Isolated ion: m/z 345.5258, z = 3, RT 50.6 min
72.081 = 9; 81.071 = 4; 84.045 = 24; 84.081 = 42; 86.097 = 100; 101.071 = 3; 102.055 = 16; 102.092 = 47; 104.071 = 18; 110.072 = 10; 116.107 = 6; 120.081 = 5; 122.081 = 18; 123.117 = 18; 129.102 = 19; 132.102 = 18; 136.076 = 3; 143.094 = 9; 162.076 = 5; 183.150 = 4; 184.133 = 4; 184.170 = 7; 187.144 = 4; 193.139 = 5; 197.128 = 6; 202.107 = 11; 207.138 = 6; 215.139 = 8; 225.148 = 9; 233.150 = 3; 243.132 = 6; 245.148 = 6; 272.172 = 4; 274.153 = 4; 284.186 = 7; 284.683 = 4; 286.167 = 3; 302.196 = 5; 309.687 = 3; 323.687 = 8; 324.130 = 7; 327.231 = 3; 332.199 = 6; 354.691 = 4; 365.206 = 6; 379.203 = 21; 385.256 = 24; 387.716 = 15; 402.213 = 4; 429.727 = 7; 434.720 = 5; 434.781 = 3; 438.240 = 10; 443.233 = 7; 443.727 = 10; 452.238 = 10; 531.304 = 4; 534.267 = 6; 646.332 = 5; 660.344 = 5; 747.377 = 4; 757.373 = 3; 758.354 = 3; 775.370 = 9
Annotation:
- 72.081: imm V
- 84.045: imm E-H2O
- 84.081: imm K-NH3
- 86.097: imm L/I
- 101.071: imm Q
- 102.055: imm E
- 120.081: imm F
- 132.102: y1
- 243.132: y2-H2O
- 274.153: b4²⁺
- 323.687: b5²⁺
- 379.203: b6-NH3²⁺
- 387.716: b6²⁺
- 443.233: b7-H2O²⁺
- 443.727: b7-NH3²⁺
- 452.238: b7²⁺
- 531.304: internal FRVQ
Candidate sequences:
- KDFRVQEL 0.95
PTMs: none
Formula: C46H75N13O14
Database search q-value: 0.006
Protein match: Nuclear transcription factor Y subunit gamma (NFYC, Q13952)
Taxon: Homo sapiens
Precursor neutral mass: 1033.556 Da
Residues the ladder does not order: K1-R4

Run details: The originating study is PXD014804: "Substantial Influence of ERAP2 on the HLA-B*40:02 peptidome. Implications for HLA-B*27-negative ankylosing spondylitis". The sample was taken from Homo sapiens. Undigested sample; no protease applied. Spectra were acquired by HCD fragmentation; the instrument was Q Exactive.